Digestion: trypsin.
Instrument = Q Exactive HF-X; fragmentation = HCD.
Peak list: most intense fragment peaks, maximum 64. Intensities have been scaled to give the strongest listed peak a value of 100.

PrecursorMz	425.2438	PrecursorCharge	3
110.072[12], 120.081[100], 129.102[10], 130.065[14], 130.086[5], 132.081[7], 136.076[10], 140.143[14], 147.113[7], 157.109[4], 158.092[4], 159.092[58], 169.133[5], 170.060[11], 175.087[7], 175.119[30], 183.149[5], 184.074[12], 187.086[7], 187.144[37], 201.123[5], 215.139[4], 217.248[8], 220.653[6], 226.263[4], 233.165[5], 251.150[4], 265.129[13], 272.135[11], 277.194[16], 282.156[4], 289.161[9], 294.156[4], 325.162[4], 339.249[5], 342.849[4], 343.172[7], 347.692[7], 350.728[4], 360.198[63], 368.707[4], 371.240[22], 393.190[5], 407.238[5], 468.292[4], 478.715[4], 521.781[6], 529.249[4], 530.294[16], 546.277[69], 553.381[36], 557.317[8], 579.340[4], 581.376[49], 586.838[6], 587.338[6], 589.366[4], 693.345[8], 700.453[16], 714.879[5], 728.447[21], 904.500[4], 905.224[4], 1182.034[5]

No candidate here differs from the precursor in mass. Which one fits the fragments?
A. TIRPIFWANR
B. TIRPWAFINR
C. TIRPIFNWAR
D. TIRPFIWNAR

TIRPIFWANR, option A. Ion matches (b and y): 12 for A, 7 for B, 10 for C and 9 for D.

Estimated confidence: secure
Labelled peaks:
120.081 immonium F
546.277 y4
360.198 y3
159.092 immonium W
581.376 b5
187.144 a2
553.381 a5
175.119 y1
371.240 b3
728.447 b6
530.294 y8++
700.453 a6
265.129 y4-NH3++
272.135 y2-NH3
289.161 y2
693.345 y5
343.172 y3-NH3
587.338 y9++ M+1
586.838 y9++
521.781 y8-NH3++
468.292 b4
158.092 y1-NH3
529.249 y4-NH3
215.139 b2
157.109 y1-H2O